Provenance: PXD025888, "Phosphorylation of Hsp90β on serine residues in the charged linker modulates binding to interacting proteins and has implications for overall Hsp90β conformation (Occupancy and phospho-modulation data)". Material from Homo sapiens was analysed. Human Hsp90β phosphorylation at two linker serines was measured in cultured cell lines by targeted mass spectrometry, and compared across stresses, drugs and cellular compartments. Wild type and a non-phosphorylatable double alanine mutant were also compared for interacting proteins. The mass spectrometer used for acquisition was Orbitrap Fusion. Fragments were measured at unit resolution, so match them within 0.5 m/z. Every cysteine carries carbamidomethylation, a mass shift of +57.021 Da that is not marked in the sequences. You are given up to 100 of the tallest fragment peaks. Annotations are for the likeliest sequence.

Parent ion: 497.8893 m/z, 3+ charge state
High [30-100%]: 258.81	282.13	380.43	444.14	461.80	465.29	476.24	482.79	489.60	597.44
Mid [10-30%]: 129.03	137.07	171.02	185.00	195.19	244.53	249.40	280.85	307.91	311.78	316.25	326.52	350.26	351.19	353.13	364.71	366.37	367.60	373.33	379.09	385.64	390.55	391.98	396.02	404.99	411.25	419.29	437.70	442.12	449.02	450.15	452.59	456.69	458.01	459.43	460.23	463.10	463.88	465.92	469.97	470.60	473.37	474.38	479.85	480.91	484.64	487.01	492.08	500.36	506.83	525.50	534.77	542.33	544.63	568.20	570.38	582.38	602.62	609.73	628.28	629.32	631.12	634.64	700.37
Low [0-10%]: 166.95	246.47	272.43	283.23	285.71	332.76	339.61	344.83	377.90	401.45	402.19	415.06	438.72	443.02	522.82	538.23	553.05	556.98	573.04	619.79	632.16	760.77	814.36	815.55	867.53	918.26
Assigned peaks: 185.00 [y1+], 258.81 [b5++], 282.13 [y2+], 316.25 [b6++], 351.19 [y3-H3PO4+ or a4+], 379.09 [b4+], 380.43 [b7++], 449.02 [y3+], 465.29 [precursor-H3PO4+++], 631.12 [b6+], 632.16 [b6+ isotope]
Likeliest peptide: HGLAHDEM(ox)K(+8)S(ph)PR(+10) [99%]
PTMs: oxidation on M8, a heavy SILAC label on K9, phosphorylation on S10 and a heavy SILAC label on R12 | Molecular formula: C45[13C]12H93N14[15N]6O22PS | Precursor error: +0.3 ppm | Explained intensity: 21% | Cleavages seen: 7 of 11 | Organism: Homo sapiens | Precursor neutral mass: 1490.646 Da | Residues the ladder does not order: H1-A4, M8-K9